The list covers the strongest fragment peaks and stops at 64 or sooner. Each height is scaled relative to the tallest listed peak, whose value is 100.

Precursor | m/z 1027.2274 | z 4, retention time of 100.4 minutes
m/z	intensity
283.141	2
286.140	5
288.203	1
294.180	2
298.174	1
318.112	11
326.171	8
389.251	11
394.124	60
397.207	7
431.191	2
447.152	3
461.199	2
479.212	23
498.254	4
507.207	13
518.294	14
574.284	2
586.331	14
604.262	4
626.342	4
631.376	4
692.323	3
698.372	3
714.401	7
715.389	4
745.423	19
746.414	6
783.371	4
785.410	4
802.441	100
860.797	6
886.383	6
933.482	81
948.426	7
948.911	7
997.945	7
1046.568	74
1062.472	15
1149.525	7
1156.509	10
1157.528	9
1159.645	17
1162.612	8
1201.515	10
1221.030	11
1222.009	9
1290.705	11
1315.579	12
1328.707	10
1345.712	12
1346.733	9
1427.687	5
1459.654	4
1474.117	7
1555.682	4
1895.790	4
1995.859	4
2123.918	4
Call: YDDIPVEATGNNCPPHIESFSDVEMGEIIMGNIELTR (confidence 90%)
Molecular formula: C176H273N45O62S3
Bonds covered: 14 of 36
Order not shown by the fragments: Y1-D3, V6-D22, V23-E24, G26-E27, L35-R37
Marked peaks:
389.251,y3
518.294,y4
631.376,y5
745.423,y6
802.441,y7
933.482,y8
1046.568,y9
1159.645,y10
1345.712,y12
394.124,b3
507.207,b4
604.262,b5
1201.515,b22(2+)
1315.579,b24(2+)
1474.117,b27(2+)
785.410,y7-NH3
479.212,a4
318.112,internal EMG
326.171,internal DIP
397.207,internal PVEA
447.152,internal EMGE
498.254,internal PVEAT

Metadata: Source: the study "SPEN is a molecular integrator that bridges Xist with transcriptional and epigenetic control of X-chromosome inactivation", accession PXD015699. Source organism: Mus musculus. Recorded for this sample: material: nuclear extract; extract: GFP-trap immunoprecipitate. The digest was prepared with trypsin. Note that the data were acquired on Q Exactive HF-X with HCD fragmentation.